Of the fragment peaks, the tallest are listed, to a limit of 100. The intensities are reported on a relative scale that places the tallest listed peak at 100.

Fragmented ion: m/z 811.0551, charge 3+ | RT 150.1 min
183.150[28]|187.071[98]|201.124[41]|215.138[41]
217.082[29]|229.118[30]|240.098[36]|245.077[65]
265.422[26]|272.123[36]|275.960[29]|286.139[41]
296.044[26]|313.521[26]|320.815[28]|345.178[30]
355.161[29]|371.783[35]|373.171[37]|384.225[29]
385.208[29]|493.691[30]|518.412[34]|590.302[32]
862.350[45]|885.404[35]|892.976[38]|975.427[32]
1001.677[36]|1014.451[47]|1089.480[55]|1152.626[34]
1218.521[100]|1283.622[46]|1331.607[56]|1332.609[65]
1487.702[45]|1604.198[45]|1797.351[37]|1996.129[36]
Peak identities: y2-H2O+ 187.071 | b3+ 272.123 | internal DLG 286.139 | a4+ 345.178 | b4-H2O+ 355.161 | b4+ 373.171 | internal DLGV 385.208 | y7+ 862.350 | y8+ 975.427 | y9+ 1089.480 | y10+ 1218.521 | y11+ 1331.607 | y11+ isotope 1332.609 | y13+ 1487.702
Ranked matches:
1. GDVTTLEDLGVIENLREQEDEG | strong
Formula: C100H163N27O43
Calculated monoisotopic mass: 2430.1398 Da
Precursor error: +1.5 ppm
Matched intensity: 43%
Protein match: Acetyl-coenzyme A synthetase (acsA, Q8KBY0)
Location: 638-659
Species: Chlorobaculum tepidum
Measured neutral mass: 2430.143 Da

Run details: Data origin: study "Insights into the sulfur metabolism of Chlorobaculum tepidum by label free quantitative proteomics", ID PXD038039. Sample organism: Chlorobaculum tepidum TLS. The sample: material: whole cell lysate; time: 40 hours post incubation. The digesting enzyme was trypsin. How were the ions fragmented? By HCD.